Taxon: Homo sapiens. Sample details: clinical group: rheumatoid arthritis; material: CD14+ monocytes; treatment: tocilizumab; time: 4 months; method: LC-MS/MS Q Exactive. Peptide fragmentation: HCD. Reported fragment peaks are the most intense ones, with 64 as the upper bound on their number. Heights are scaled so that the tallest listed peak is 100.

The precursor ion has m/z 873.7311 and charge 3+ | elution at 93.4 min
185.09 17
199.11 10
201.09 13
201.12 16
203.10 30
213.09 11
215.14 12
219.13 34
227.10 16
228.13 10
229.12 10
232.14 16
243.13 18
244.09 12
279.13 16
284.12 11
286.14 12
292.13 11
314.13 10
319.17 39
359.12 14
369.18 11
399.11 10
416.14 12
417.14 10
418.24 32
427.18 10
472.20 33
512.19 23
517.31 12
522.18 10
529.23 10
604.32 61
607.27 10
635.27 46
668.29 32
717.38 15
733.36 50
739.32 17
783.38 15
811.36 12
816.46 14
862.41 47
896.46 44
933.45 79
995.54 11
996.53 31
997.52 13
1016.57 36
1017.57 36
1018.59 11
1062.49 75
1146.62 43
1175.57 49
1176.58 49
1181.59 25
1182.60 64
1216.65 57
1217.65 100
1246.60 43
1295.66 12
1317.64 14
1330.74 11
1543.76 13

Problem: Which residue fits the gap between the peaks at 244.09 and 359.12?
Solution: The spacing of 115.03 matches aspartate (D), whose residue mass is 115.03.

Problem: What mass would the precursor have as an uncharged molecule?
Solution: 2618.171 Da, the result of (m/z minus 1.00728) times 3.

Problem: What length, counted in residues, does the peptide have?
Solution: 24 residues.

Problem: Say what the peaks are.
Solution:
y2+	232.14
y3+	319.17
y4+	418.24
y5+	604.32
y6+	733.36
y7+	862.41
y8+	933.45
y9+	1062.49
y10+	1175.57
y11+	1246.60
y12+	1317.64
b2+	244.09
b3+	359.12
b4+	472.20
b5+	635.27
int GPE	284.12
int PDT	314.13
int PEAA	369.18
y10+ isotope	1176.58

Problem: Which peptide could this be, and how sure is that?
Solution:
1. QDDLYPDTAGPEAALEAEEWVSGR (prob. 98%)

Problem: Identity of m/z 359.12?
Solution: The peak at m/z 359.12 comes from b3+, that is, the first 3 residues (QDD), charge 1+.

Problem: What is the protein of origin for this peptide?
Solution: Coronin-1B (CORO1B, Q9BR76), residues 360 to 383.

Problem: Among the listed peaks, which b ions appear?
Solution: b2, b3, b4 and b5.